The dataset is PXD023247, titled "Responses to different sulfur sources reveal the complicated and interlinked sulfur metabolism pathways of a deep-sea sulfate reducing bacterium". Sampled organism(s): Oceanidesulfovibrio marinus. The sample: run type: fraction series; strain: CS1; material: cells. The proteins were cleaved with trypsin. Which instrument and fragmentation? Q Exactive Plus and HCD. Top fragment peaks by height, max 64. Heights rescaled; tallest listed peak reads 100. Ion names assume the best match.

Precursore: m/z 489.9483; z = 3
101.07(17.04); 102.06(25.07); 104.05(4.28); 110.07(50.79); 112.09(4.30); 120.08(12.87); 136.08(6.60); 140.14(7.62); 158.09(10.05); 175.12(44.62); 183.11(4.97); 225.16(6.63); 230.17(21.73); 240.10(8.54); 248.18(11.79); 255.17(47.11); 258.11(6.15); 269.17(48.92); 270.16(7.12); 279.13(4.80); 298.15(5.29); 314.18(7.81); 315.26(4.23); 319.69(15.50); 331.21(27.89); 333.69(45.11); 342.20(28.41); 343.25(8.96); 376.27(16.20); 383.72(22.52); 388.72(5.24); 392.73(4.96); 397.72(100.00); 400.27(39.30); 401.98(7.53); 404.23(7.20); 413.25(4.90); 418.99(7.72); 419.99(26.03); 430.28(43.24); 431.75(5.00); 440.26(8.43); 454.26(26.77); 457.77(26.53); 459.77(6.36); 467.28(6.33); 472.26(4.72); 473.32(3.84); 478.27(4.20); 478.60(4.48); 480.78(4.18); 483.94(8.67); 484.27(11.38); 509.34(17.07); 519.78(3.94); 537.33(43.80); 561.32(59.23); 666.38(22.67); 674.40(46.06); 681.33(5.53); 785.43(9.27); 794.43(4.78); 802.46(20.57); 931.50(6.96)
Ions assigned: 175.12 = y1 +R, 331.21 = y3 +GV, 430.28 = y4 +V, 561.32 = y5 +M, 674.40 = y6 +L, 802.46 = y7 +Q, 931.50 = y8 +E, 343.25 = b1 +[+229.1629]-L, 400.27 = b2 +G, 537.33 = b3 +H, 269.17 = b3++, 666.38 = b4 +E, 333.69 = b4++, 794.43 = b5 +Q, 397.72 = b5++, 454.26 = b6++ +L, 519.78 = b7++ +M, 158.09 = y1-NH3, 314.18 = y3-NH3, 413.25 = y4-NH3, 785.43 = y7-NH3, 388.72 = b5-H2O++, 315.26 = a1, 509.34 = a3, 483.94 = precursor-H2O+++, 484.27 = precursor-NH3+++, 240.10 = internal-EQ-H2O, 258.11 = internal-EQ, 101.07 = immonium Q, 102.06 = immonium E, 104.05 = immonium M, 110.07 = immonium H, 112.09 = immonium R-NH3, 230.17 = whole tag
Leading candidate: [+229.1629]-LGHEQLMVGVR
Reliability: very strong
Mods: a TMT 6/10/11-plex tag on the N-terminus
Elemental formula: C61[13C]4H111N18[15N]O17S
Calculated monoisotopic mass: 1466.8231 Da
Precursor error: +0.0 ppm
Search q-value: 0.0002